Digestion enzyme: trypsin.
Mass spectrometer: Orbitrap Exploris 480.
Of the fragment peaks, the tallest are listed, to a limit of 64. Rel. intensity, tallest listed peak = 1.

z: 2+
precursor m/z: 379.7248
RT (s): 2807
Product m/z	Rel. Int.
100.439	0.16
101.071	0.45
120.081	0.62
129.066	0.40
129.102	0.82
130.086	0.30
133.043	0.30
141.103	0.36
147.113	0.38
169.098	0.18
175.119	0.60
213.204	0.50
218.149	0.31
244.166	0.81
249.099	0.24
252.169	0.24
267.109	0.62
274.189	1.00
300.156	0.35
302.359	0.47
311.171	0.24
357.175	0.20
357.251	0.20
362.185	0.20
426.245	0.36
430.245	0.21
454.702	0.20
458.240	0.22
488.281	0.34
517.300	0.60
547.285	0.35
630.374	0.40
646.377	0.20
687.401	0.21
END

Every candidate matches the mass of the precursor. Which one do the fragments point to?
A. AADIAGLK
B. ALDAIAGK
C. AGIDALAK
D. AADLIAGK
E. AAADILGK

C, namely AGIDALAK. b and y ions matched in the spectrum: 2 for A, 3 for B, 7 for C, 2 for D and 2 for E.

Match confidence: confident, 99%
Matched peaks: 147.113 y1; 218.149 y2; 517.300 y5; 630.374 y6; 687.401 y7; 129.066 b2; 357.175 b4; 129.102 y1-H2O; 130.086 y1-NH3; 101.071 a2; 300.156 int IDA